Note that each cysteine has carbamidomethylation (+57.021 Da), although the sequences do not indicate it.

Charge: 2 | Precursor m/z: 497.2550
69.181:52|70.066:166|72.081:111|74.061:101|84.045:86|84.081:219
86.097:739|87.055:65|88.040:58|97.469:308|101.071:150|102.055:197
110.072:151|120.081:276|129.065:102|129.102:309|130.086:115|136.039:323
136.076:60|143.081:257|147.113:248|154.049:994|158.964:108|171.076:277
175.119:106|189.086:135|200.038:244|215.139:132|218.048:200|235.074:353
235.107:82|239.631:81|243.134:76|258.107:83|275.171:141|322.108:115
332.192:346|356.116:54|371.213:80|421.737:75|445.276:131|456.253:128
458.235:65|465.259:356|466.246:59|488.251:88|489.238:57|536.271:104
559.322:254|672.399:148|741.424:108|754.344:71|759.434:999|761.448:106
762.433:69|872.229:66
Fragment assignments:
147.113,y1 +K
275.171,y3 +GA
332.192,y4 +G
445.276,y5 +I
559.322,y6 +N
672.399,y7 +L
759.434,y8 +S
235.074,b2 +SM[+15.9949]
322.108,b3 +S
129.102,y1-18
130.086,y1-17
741.424,y8-18
371.213,y8-18^2
171.076,b2-64
258.107,b3-64
465.259,precursor-64^2
488.251,precursor-18^2
84.081,imm(K-17)
86.097,imm(L/I)
87.055,imm(N)
Interpretation: SM[+15.9949]SLNIGGAK 99%
PTMs: oxidation on M2 | Error: -0.6 ppm | Precursor neutral mass: 992.495 Da | Stretches of unproven order: S1-M2, G8-A9

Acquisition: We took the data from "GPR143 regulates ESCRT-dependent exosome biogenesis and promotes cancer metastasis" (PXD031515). The material is from Homo sapiens. For these measurements the instrument was Q Exactive.